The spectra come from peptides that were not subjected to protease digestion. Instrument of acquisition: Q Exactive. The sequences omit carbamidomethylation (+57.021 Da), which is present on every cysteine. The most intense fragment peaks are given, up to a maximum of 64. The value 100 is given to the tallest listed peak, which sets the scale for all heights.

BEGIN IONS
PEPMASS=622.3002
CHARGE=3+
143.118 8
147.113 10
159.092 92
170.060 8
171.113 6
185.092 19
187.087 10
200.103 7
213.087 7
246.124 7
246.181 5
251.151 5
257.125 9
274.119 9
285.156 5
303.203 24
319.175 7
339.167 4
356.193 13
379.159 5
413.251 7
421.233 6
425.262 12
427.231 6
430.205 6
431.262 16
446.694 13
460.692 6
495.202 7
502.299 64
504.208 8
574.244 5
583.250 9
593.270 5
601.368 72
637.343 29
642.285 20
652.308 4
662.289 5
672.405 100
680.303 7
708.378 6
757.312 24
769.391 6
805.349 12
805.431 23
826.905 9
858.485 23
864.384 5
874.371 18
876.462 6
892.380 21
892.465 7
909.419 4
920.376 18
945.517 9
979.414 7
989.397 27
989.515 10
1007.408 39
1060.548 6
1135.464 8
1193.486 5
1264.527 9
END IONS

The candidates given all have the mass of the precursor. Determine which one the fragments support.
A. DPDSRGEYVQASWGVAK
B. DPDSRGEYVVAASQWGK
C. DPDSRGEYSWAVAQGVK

Answer: C (DPDSRGEYSWAVAQGVK). The b and y ions that match come to 10 for A, 9 for B and 20 for C.

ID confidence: 0.99
Ion assignments: 143.118 = AV-CO internal, 147.113 = y1, 159.092 = Imm-W, 171.113 = AV internal, 185.092 = a2, 200.103 = AQ internal, 213.087 = b2, 246.124 = SW-CO internal, 246.181 = y2, 257.125 = AQG internal, 274.119 = SW internal, 285.156 = QGV internal, 303.203 = y3, 356.193 = VAQG internal, 379.159 = b7²⁺, 413.251 = y4-H2O, 421.233 = y8-NH3²⁺, 430.205 = SRGE internal, 431.262 = y4, 460.692 = b8²⁺, 495.202 = b9-H2O²⁺, 502.299 = y5, 504.208 = b9²⁺, 601.368 = y6, 642.285 = PDSRGE internal, 672.405 = y7, 757.312 = b7, 769.391 = y14²⁺, 826.905 = y15²⁺, 858.485 = y8, 892.380 = a8, 920.376 = b8, 945.517 = y9, 979.414 = a9, 989.397 = b9-H2O, 1007.408 = b9, 1193.486 = b10, 1264.527 = b11